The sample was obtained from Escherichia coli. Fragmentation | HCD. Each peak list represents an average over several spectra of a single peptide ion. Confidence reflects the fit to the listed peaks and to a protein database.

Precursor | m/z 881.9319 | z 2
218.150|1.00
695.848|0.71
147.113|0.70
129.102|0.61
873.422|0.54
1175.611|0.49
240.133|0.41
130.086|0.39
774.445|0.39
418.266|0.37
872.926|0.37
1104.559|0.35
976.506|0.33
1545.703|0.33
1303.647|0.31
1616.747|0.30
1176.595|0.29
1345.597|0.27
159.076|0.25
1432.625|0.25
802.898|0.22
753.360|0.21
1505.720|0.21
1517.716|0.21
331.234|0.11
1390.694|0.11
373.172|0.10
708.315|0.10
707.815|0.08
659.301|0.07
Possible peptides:
  GTVDSQAQSDRAESIAK - 0.99
Modifications: none; Chemical formula: C70H119N23O30; From protein: Osmotically-inducible protein Y (osmY, P0AFH8); Residues: 170-186
Peaks accounted for: 147.113 y1, 218.150 y2, 331.234 y3, 418.266 y4, 774.445 y7, 976.506 y9, 1104.559 y10, 1175.611 y11, 1303.647 y12, 1390.694 y13, 695.848 y13^2, 1505.720 y14, 753.360 y14^2, 802.898 y15^2, 159.076 b2, 373.172 b4, 659.301 b7, 1345.597 b13, 1432.625 b14, 1545.703 b15, 1616.747 b16, 129.102 y1-H2O, 130.086 y1-NH3, 240.133 b3-H2O, 707.815 b14-H2O^2, 1517.716 a15, 872.926 precursor-H2O^2, 873.422 precursor-NH3^2, 708.315 b14-H2O^2+i, 1176.595 y11+i